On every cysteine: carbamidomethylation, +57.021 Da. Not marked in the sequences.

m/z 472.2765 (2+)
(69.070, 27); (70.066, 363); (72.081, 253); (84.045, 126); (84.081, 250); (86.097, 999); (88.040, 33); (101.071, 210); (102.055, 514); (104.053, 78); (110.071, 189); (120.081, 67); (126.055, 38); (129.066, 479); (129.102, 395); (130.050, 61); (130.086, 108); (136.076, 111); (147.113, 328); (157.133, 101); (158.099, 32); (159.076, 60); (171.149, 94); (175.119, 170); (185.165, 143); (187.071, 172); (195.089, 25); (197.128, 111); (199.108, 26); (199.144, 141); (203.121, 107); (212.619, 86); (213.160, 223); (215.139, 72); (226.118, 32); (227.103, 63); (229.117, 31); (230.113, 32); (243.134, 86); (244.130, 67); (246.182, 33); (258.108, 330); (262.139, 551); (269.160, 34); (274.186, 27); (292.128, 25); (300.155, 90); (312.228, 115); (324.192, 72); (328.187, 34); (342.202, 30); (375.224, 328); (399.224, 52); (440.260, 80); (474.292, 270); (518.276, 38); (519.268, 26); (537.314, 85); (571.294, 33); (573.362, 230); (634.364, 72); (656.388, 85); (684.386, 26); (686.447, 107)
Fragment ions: 72.081 is Imm-V | 84.045 is Imm-E-H2O | 84.081 is Imm-K-NH3 | 86.097 is Imm-L/I | 88.040 is Imm-D | 101.071 is a2 | 102.055 is Imm-E | 129.066 is b2 | 129.102 is y1-H2O | 130.086 is y1-NH3 | 147.113 is y1 | 159.076 is GE-CO internal | 171.149 is VV-CO internal | 185.165 is IV-CO internal | 187.071 is GE internal | 199.144 is VV internal | 213.160 is IV internal | 215.139 is EI-CO internal | 229.117 is ID internal | 230.113 is a3 | 243.134 is EI internal | 244.130 is y2-H2O | 258.108 is b3 | 262.139 is y2 | 300.155 is GEI internal | 312.228 is IVV internal | 324.192 is EIV-H2O internal | 328.187 is VID internal | 342.202 is EIV internal | 375.224 is y3 | 399.224 is GEIV internal | 474.292 is y4 | 573.362 is y5 | 686.447 is y6
Likeliest peptide: AGEIVVIDK
Assignment confidence: firm, 99%
Alternative assignments: -
PTMs: none | Monoisotopic mass: 942.5386 Da | Intensity explained: 76% | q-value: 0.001 | Protein: Large ribosomal subunit protein uL4 (rplD, N0B5B6) | Precursor neutral mass: 942.538 Da | Residues the ladder does not order: A1-G2

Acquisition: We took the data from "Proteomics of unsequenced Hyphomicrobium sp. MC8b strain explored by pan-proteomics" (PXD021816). The material is from Hyphomicrobium sp. MC8b. Digested with trypsin. Measurements were performed with Q Exactive HF as the instrument.